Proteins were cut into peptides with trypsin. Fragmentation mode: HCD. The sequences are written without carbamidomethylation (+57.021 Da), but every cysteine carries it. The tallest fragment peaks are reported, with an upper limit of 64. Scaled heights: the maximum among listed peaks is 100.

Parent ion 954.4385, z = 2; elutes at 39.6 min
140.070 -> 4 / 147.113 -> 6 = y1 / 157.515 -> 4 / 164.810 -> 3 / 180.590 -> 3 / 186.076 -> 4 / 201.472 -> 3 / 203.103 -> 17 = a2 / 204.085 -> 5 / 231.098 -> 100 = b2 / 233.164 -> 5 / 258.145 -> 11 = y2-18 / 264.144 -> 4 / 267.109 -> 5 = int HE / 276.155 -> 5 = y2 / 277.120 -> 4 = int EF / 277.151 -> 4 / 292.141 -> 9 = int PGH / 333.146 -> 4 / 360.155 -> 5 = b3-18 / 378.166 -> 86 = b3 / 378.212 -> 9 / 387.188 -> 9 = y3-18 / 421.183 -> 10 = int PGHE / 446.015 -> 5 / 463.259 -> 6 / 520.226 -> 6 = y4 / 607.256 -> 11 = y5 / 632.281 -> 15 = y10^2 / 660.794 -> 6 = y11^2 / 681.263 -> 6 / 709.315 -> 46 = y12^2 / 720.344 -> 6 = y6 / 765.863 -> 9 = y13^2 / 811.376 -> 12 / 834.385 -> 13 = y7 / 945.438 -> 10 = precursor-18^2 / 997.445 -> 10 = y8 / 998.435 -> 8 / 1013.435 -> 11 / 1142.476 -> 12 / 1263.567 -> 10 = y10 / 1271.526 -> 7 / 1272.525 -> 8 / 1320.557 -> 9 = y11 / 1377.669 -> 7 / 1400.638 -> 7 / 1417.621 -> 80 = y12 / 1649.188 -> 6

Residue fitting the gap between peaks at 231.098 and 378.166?
A difference of 147.068 is observed; it matches phenylalanine (F), residue mass 147.068.

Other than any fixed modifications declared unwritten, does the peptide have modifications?
The answer is no.

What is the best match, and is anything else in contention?
TEFLPGHEYNLSDEEK
Estimated probability: 0.99

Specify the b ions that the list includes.
b2 and b3.

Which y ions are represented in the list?
y1, y2, y4, y5, y6, y7, y8, y10, y11, y12 and y13.